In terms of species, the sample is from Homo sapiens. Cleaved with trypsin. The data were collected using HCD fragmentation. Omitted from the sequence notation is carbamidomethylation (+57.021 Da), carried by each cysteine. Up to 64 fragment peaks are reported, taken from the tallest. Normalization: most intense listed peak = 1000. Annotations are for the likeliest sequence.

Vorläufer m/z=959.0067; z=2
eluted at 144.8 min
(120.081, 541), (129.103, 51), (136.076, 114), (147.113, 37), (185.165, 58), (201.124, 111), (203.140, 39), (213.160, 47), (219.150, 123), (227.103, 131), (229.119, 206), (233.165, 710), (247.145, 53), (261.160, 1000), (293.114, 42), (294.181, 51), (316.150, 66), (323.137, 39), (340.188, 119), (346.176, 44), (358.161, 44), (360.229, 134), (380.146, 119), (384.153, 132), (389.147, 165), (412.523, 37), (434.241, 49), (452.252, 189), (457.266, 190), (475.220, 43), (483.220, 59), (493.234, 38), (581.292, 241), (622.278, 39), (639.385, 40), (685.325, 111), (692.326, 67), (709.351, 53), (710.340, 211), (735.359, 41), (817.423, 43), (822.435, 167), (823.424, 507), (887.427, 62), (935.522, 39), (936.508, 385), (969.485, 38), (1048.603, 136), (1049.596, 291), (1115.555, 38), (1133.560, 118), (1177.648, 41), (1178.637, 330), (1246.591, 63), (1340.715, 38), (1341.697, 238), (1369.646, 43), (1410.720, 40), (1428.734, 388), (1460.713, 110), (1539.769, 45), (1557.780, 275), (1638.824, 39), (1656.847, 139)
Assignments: 147.11 = y1 +K, 294.18 = y2 +F, 452.25 = y4 +GT, 581.29 = y5 +E, 710.34 = y6 +Q[Deamidated], 823.42 = y7 +L, 936.51 = y8 +I, 1049.60 = y9 +L, 1178.64 = y10 +E, 1341.70 = y11 +Y, 1428.73 = y12 +S, 1557.78 = y13 +E, 1656.85 = y14 +V, 261.16 = b2 +LF, 360.23 = b3 +V, 129.10 = y1-H2O, 434.24 = y4-H2O, 692.33 = y6-H2O, 1410.72 = y12-H2O, 1539.77 = y13-H2O, 1638.82 = y14-H2O, 233.17 = a2, 201.12 = internal VE-CO, 219.15 = internal FV-CO, 229.12 = internal VE, 247.15 = internal FV, 293.11 = internal YE, 316.15 = internal VES, 380.15 = internal ESY, 493.23 = internal SYEL, 120.08 = F immonium, 136.08 = Y immonium
Candidate: LFVESYELILQ[Deamidated]EGTFK
Probability: 0.90
Other possibilities: nothing close
Mods: deamidation on Q11
Molecular formula: C91H137N17O28
Precursor error: +8.8 ppm
Bond coverage: 13 of 15
Protein match: Mucin-5B (MUC5B, Q9HC84)
Position in protein: 957-972
Measured neutral mass: 1915.999 Da